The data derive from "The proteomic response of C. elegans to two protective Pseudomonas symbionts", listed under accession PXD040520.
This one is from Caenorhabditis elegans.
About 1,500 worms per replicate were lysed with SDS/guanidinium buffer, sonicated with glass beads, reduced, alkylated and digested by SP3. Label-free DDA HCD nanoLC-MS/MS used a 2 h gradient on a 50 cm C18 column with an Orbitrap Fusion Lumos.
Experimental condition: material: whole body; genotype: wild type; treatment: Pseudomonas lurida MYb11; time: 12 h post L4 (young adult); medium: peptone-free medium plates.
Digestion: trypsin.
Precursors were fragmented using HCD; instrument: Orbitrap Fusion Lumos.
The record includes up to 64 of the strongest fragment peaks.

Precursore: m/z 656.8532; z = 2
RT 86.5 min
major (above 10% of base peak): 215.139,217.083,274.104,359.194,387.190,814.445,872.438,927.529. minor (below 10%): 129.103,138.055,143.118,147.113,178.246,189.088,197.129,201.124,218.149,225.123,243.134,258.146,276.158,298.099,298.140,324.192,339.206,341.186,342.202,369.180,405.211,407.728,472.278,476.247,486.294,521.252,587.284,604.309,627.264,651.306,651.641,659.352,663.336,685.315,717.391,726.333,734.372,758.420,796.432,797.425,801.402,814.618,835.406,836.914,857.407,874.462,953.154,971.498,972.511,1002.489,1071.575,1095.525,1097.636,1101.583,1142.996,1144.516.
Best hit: ELVVAGEEPIEK - very strong, 99%
Elemental formula: C58H97N13O21; Error: -0.3 ppm; Explained intensity: 16%; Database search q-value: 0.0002; Organism: Caenorhabditis elegans; Neutral mass: 1311.692 Da
Matched peaks:
* 129.10 = y1-H2O
* 147.11 = y1
* 215.14 = a2
* 225.12 = b2-H2O
* 243.13 = b2
* 258.15 = y2-H2O
* 276.16 = y2
* 324.19 = b3-H2O
* 342.20 = b3
* 486.29 = y4
* 801.40 = y7
* 872.44 = y8
* 971.50 = y9
Probable second peptide in the scan: SEGIIPIQAGSNK/2 at m/z 657.36, with b2 217.08, b3 274.10, b4 387.19, y4 405.21, y5 476.25, y6 604.31, y7 717.39, y8 814.45, y9 927.53, y11 1097.64